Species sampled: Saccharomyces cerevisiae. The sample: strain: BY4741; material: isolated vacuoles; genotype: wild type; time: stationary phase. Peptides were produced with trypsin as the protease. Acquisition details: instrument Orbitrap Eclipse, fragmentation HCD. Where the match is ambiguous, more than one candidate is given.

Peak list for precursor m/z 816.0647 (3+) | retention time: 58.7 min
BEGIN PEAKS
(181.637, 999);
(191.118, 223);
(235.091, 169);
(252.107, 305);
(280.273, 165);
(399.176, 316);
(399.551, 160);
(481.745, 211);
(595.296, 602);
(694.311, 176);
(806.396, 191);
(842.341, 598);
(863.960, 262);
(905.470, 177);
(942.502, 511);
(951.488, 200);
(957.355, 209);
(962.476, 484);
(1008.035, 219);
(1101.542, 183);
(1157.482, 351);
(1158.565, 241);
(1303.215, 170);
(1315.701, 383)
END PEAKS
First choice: NHFPVPNVGITLSLDPNGHMATD [probable, 90%]
Mods: none
Chemical formula: C107H164N30O34S
Monoisotopic mass: 2445.1747 Da
Measured neutral mass: 2445.172 Da
Termini: one end was not made by the enzyme
Residues whose order the peaks leave open: N1-H2, P4-V5, P6-N7, I10-L12, S13-L14, P16-A21, T22-D23
Assignments: 235.09: y2, 252.11: b2, 399.18: b3, 481.75: b9++, 595.30: b5, 806.40: b7, 842.34: y8, 905.47: b8, 957.36: y9, 962.48: b9, 1157.48: y11